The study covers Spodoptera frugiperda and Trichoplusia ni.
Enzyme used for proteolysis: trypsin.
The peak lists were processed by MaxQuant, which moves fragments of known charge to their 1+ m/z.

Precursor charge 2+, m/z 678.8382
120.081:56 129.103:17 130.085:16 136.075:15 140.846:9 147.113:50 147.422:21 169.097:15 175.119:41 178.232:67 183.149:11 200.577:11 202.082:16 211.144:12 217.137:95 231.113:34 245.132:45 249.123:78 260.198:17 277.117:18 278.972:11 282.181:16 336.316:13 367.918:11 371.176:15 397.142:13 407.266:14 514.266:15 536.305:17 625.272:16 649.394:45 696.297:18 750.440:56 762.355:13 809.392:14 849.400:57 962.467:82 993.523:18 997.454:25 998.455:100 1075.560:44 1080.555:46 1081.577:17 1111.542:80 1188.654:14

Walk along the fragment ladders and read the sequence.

Converting the precursor at m/z 678.8382 (2+) to neutral mass gives 1355.662 Da.

Starting from water plus a proton (19.018), the y series reads from the C-terminus:
y1 147.113: +128.095 = K
y2 260.198: +113.085 = L/I
y3 407.266: +147.068 = F
y4 536.305: +129.039 = E
y5 649.394: +113.089 = L/I
y6 750.440: +101.046 = T
y8 993.523: +243.083 = a gap, perhaps D + Q, or E + N, or G + W
y9 1080.555: +87.032 = S
From the end of the y ladder to the whole peptide (MH+): 276.11 = a gap, perhaps E + F

Reading, N- to C-terminus: [276.11]S[243.083]TLEFLK (unresolved stretches are given as masses). Each L may be isoleucine.

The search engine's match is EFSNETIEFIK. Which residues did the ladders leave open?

276.11: EF, 276.111 by calculation
243.083: NE, 243.086 by calculation
The whole peptide comes to 1355.661 Da, against 1355.662 measured.

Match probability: 99%
Assignments: a2 = 249.12 | imm. F = 120.08 | y6 = 750.44 | y1 = 147.11 | y9 = 1080.56 | y5 = 649.39 | b2 = 277.12 | y8 = 993.52 | y1-18 = 129.10 | y4 = 536.31 | y2 = 260.20 | y1-17 = 130.09 | y3 = 407.27